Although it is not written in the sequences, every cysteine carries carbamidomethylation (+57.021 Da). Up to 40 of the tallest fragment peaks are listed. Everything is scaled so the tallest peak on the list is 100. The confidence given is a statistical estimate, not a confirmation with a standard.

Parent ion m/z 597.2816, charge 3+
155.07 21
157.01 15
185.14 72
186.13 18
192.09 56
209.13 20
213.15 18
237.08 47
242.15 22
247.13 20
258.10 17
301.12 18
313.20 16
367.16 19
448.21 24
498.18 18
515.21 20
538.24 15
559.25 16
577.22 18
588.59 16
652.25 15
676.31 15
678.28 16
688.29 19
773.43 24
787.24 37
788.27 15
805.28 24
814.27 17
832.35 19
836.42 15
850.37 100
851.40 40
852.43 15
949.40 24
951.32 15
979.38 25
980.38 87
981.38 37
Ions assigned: y1+ = 155.07; y2+ = 242.15; y3+ = 313.20; y5+ = 515.21; y5++ = 258.10; y6+ = 652.25; y8+ = 850.37; y9+ = 949.40; y14++ = 814.27; y5-NH3+ = 498.18; y8-H2O+ = 832.35; b2-H2O+ = 247.13; a2+ = 237.08; y8+ isotope = 851.40
Top hit: YTEFYHVPTHSDASK(+8)
ID confidence: 0.99
Not ruled out: none
PTMs: a heavy SILAC label on K15
Chemical formula: C75[13C]6H112N18[15N]2O26
Calculated mass: 1788.8199 Da
Precursor error: +1.7 ppm
Organism: Homo sapiens
Order not fixed by the main ion series: T2-H6, P8-T9, S11-D12

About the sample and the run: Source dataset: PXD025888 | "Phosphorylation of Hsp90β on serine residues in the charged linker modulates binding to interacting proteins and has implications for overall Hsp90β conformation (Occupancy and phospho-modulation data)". The biological material was derived from Homo sapiens. MS used: Orbitrap Fusion. The fragment scans are low resolution (about ±0.5 m/z).